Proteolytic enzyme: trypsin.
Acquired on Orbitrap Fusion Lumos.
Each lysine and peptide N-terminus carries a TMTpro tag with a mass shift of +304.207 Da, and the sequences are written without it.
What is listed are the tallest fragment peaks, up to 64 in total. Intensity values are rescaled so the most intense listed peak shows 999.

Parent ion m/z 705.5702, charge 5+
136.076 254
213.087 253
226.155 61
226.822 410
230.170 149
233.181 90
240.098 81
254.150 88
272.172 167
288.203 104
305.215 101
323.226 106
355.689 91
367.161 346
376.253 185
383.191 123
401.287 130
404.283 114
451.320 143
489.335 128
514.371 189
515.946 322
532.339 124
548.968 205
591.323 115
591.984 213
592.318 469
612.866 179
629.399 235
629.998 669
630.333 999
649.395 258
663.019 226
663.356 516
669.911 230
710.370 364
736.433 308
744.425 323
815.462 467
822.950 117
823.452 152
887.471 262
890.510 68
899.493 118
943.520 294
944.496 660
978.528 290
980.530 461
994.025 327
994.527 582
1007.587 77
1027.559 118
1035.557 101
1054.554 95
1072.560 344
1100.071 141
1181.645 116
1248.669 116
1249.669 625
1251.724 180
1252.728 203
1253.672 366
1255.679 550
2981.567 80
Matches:
* ALTYHGPHHVQVENVPDPGVEQADDIILR - high, 99%
Modified residues: only the fixed ones | Monoisotopic mass: 3522.8180 Da | Mass error: -1.0 ppm | Cleavages seen: 18 of 28 | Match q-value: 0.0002
Matched peaks: 630.333 b(14)^3 isotope, 629.998 b(14)^3, 944.496 b(14)^2, 994.527 b(15)^2 isotope, 663.356 y(12)^2, 815.462 y(7), 367.161 internal-PDPG, 1072.560 y(9), 994.025 b(15)^2, 744.425 y(6), 515.946 b(11)^3, 943.520 y(8), 887.471 b(13)^2, 136.076 immonium Y, 213.087 internal-PD, 629.399 y(5), 663.019 b(15)^3, 591.984 b(13)^3, 548.968 b(12)^3, 514.371 y(4), 376.253 b(1), 823.452 b(12)^2 isotope, 1100.071 b(17)^2, 401.287 y(3), 489.335 b(2), 383.191 internal-PGVE, 822.950 b(12)^2, 1181.645 b(8), 591.323 b(8)^2, 288.203 y(2), 305.215 tag ion, 1054.554 y(9)-H2O, 254.150 internal-PGV, 890.510 b(5)